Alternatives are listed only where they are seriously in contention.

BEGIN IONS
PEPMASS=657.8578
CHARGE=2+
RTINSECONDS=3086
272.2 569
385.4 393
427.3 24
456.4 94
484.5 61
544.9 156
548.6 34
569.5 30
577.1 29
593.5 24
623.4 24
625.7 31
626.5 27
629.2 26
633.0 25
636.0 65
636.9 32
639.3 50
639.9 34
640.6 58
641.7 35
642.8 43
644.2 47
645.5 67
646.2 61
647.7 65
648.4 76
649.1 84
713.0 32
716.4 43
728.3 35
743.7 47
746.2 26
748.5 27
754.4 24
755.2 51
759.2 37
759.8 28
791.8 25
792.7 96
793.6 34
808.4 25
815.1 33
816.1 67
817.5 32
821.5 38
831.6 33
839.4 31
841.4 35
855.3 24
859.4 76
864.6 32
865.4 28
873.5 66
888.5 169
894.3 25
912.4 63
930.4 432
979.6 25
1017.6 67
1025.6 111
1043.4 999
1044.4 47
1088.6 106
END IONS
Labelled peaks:
y2 272.2
y3 385.4
b4 427.3
y4 456.4
b5 484.5
y10^2 544.9
y5 569.5
parent-18^2 649.1
y6 716.4
b7-18 728.3
b7 746.2
b8-18 841.4
b8 859.4
y8 888.5
b9-18 912.4
b9 930.4
y9 1017.6
b10-18 1025.6
b10 1043.4
b10+i 1044.4
y10 1088.6
Top hit: LLAEGDM[+15.9949]IAIPR (firm, 99%)
Modified residues: oxidation on M7
Explained intensity: 68%
Backbone bonds with an ion: 9 of 11
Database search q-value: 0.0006
Stretches of unproven order: P11-R12

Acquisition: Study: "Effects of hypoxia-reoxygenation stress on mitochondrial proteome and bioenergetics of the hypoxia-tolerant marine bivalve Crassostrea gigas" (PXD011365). Taxonomy: Magallana gigas. Recorded for this sample: material: gill mitochondria. Proteolytic enzyme: trypsin. MS2 fragmentation method: CID. MS2 resolution: low (0.5 m/z tolerance).